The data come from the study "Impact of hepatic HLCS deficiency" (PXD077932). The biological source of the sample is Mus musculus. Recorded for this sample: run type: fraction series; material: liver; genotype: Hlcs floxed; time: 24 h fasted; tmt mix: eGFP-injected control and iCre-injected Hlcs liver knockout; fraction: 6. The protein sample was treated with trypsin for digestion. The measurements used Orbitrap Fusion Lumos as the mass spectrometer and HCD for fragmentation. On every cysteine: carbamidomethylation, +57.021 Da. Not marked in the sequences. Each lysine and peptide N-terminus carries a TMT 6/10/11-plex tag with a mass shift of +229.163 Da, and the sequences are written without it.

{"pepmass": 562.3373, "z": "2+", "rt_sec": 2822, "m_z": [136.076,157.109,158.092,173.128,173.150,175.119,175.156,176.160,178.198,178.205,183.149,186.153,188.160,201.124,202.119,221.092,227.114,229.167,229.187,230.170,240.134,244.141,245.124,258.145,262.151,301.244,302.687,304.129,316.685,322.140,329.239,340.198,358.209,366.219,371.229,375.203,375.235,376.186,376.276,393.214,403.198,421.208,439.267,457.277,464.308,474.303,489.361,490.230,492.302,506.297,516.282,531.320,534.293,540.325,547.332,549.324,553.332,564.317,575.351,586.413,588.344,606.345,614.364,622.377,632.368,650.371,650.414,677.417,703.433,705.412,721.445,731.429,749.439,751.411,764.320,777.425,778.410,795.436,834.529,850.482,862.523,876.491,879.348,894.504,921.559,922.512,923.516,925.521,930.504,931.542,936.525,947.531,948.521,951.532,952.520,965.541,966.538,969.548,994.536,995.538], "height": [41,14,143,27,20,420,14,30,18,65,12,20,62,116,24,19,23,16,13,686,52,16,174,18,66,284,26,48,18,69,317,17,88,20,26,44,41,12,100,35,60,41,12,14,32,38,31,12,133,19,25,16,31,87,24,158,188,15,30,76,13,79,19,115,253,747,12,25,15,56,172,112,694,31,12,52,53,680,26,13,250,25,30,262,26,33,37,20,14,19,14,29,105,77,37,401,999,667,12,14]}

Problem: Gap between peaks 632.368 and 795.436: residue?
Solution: The residue mass of tyrosine (Y) is 163.063, which matches the gap of 163.068.

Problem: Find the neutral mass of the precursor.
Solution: 1122.660 Da; that is (m/z − 1.00728) times 2.

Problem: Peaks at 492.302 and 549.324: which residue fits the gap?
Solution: The peaks are 57.022 apart, matching glycine (G) with residue mass 57.021.

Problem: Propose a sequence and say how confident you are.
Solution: VYGTVLSR, 99%

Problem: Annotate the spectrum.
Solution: 136.076 -> imm. Y; 157.109 -> y1-18; 158.092 -> y1-17; 173.128 -> int(TV-28); 175.119 -> y1; 201.124 -> int(TV); 221.092 -> int(YG); 230.170 -> whole tag; 240.134 -> int(GTV-18); 244.141 -> y2-18; 245.124 -> y2-17; 258.145 -> int(GTV); 262.151 -> y2; 301.244 -> a1; 304.129 -> int(YGT-18); 322.140 -> int(YGT); 329.239 -> b1; 358.209 -> y3-17; 371.229 -> int(GTVL); 375.235 -> y3; 421.208 -> int(YGTV); 457.277 -> y4-17; 464.308 -> a2; 474.303 -> y4; 492.302 -> b2; 549.324 -> b3; 553.332 -> prec-18^2+; 575.351 -> y5; 614.364 -> y6-18; 622.377 -> a4; 632.368 -> y6; 650.371 -> b4; 721.445 -> a5; 731.429 -> b5-18; 749.439 -> b5; 777.425 -> y7-18; 778.410 -> y7-17; 795.436 -> y7; 834.529 -> a6; 862.523 -> b6; 931.542 -> b7-18

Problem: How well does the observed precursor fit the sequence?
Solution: Computed m/z 562.3373, giving 0.0 ppm error.

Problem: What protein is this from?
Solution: Alpha-aminoadipic semialdehyde synthase, mitochondrial (Aass, Q99K67), residues 260 to 267.